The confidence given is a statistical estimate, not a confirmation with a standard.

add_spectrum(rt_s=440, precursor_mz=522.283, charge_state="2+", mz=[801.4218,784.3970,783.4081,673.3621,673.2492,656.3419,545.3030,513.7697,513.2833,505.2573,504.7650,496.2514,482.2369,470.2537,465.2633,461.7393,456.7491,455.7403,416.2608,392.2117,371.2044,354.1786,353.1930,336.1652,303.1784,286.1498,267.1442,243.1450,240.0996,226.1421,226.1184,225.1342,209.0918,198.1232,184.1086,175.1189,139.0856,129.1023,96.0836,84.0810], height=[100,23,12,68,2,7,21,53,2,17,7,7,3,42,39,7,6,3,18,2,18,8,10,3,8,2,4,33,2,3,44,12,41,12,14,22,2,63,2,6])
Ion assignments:
K-17 immonium	84.08
y1	175.12
b2-18	225.13
b2-17	226.12
b2	243.15
y2-17	286.15
y2	303.18
b3-18	353.19
b3-17	354.18
b3	371.20
y6-18^2	392.21
y3	416.26
y7-17^2	456.75
y7^2	465.26
b4-17	482.24
prec-18^2	513.28
prec-17^2	513.77
y4	545.30
y5-17	656.34
y5	673.36
y6-18	783.41
y6-17	784.40
y6	801.42
Peptide: NKQQELQR
Match probability: 0.99
Monoisotopic mass: 1042.5520 Da | Share of listed intensity explained: 69% | Bonds covered: 7 of 7 | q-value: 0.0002 | Organism: Nasonia vitripennis | Neutral mass: 1042.551 Da | Order taken from the database: none

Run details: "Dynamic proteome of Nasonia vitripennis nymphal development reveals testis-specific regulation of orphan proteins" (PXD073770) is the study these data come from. This sample is of Nasonia vitripennis origin. Tissues crushed in liquid nitrogen, lysed in PBS with 0.1% SDS and protease inhibitors; 15 µg short-run SDS-PAGE, single band in-gel reduced, alkylated, trypsin-digested; label-free nanoLC-MS/MS on Q Exactive HF. Proteolysis was carried out with trypsin. Tandem mass spectra were obtained on Q Exactive HF.